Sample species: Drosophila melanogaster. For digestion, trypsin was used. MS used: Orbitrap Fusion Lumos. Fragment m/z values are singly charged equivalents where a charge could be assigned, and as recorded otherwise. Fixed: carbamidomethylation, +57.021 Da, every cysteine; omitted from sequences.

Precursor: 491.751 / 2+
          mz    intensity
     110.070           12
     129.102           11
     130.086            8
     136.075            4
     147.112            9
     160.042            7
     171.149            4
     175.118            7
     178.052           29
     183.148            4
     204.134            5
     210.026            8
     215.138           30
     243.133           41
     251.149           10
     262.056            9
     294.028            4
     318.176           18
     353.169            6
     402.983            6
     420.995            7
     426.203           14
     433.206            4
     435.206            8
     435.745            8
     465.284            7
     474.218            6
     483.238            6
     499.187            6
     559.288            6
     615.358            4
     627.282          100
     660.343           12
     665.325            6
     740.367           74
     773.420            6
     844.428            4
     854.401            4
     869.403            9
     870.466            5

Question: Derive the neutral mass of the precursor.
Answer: Using (m/z − 1.00728) × 2, the mass is 981.487 Da.

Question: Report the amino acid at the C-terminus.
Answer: It is lysine (K).

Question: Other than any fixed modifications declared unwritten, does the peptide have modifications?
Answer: No, none to report.

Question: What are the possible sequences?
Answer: LELHGDGGGK
Chance of being right: 0.99
Other candidates: none

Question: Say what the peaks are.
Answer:
110.070 Imm-H
129.102 y1-H2O
130.086 y1-NH3
147.112 y1
204.134 y2
215.138 a2
243.133 b2
251.149 LH internal
318.176 y4
426.203 y9-H2O 2+
433.206 y5
435.206 y9 2+
483.238 p-NH3 2+
627.282 y7
665.325 b6
740.367 y8
869.403 y9